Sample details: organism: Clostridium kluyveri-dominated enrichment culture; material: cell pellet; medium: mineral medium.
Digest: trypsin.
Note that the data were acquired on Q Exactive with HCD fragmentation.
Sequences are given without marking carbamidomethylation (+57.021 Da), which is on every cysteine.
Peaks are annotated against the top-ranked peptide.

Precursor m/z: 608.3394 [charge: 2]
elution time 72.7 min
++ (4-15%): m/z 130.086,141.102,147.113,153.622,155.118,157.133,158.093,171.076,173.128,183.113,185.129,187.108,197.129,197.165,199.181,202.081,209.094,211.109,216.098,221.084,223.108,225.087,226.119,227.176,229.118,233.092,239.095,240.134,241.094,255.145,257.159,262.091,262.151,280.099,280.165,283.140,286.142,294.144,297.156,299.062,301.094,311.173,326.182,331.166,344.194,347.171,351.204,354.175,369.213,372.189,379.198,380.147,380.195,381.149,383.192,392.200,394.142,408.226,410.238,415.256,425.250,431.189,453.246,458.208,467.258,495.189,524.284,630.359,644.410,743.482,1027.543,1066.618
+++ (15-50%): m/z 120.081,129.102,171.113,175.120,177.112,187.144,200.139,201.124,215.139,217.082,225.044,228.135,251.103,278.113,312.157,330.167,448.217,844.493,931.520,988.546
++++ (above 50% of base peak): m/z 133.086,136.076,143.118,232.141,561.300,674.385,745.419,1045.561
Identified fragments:
- y1 +R, 175.120
- y2 +G, 232.141
- y3 +D, 347.171
- y4 +T, 448.217
- y5 +I, 561.300
- y6 +L, 674.385
- y7 +A, 745.419
- y8 +V, 844.493
- y9 +S, 931.520
- y10 +G, 988.546
- y11 +G, 1045.561
- b2 +GL, 171.113
- b3 +G, 228.135
- b5 +GS, 372.189
- y1-NH3, 158.093
- y4-NH3, 431.189
- y11-H2O, 1027.543
- b5-H2O, 354.175
- b6-H2O, 453.246
- b7-H2O, 524.284
- a2, 143.118
- a3, 200.139
- a5, 344.194
- internal AL-CO, 157.133
- internal AL, 185.129
- internal SV, 187.108
- internal IT-CO, 187.144
- internal IT-H2O, 197.129
- internal LI-CO, 199.181
- internal GGS, 202.081
- internal IT, 215.139
- internal TD, 217.082
- internal LI, 227.176
- internal ITD-H2O, 312.157
- internal ITD, 330.167
Candidate sequences:
1) GLGGSVALITDGR | secure
Theoretical neutral mass: 1214.6619 Da; Intensity explained: 54%; Bond coverage: 11 of 12; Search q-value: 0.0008; Precursor neutral mass: 1214.664 Da; Order taken from the database: G1-L2